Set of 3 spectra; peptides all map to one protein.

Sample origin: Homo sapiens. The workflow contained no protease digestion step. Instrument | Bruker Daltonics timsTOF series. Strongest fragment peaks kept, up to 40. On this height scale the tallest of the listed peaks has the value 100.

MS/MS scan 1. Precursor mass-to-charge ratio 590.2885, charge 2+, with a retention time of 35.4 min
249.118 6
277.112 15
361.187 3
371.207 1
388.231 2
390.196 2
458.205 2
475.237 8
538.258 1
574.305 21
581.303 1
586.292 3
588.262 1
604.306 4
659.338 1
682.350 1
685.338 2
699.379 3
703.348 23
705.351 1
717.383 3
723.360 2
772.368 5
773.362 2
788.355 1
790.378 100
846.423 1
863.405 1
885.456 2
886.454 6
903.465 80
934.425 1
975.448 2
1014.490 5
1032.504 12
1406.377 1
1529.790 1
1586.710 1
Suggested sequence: FEISEVNRW, probability 0.99
Ions assigned:
249.118 a2
277.112 b2
361.187 y2
390.196 b3
458.205 y3-NH3
475.237 y3
574.305 y4
588.262 b5-H2O
685.338 y5-H2O
703.348 y5
705.351 b6
772.368 y6-H2O
773.362 y6-NH3
790.378 y6
885.456 y7-H2O
903.465 y7
1014.490 y8-H2O
1032.504 y8

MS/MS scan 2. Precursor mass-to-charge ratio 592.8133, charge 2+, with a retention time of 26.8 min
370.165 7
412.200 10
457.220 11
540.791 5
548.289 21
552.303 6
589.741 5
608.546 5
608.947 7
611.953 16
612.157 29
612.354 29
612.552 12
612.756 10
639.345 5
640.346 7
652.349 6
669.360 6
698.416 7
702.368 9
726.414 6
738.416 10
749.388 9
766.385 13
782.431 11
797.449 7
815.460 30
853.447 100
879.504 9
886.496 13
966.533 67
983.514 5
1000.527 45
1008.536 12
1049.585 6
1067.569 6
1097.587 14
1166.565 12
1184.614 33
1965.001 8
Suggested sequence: SPNALRVDIEA, probability 0.99
Ions assigned:
370.165 b4
457.220 int(VDIE)
540.791 y10-NH3++
548.289 b10++
639.345 b6
702.368 y6
738.416 b7
797.449 y7-H2O
815.460 y7
853.447 b8
886.496 y8
966.533 b9
983.514 y9-NH3
1000.527 y9
1097.587 y10
1184.614 precursor

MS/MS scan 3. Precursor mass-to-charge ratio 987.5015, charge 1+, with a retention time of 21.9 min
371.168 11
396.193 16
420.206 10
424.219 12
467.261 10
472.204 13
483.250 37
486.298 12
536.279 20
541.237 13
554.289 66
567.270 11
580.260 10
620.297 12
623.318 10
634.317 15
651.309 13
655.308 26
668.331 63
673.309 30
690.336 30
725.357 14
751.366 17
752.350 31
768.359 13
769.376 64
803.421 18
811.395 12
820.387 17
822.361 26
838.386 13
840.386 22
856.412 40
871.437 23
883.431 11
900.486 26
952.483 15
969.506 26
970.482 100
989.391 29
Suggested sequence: SPLGQANTSL, probability 0.99
Ions assigned:
371.168 int(GQAN)
467.261 int(PLGQA)
483.250 b5
536.279 b6-H2O
554.289 b6
651.309 b7-NH3
668.331 b7
673.309 y7-NH3
690.336 y7
751.366 b8-H2O
752.350 b8-NH3
769.376 b8
803.421 y8
856.412 b9
969.506 precursor-H2O
970.482 precursor-NH3

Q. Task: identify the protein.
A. Sialoadhesin (SIGLEC1, Q9BZZ2).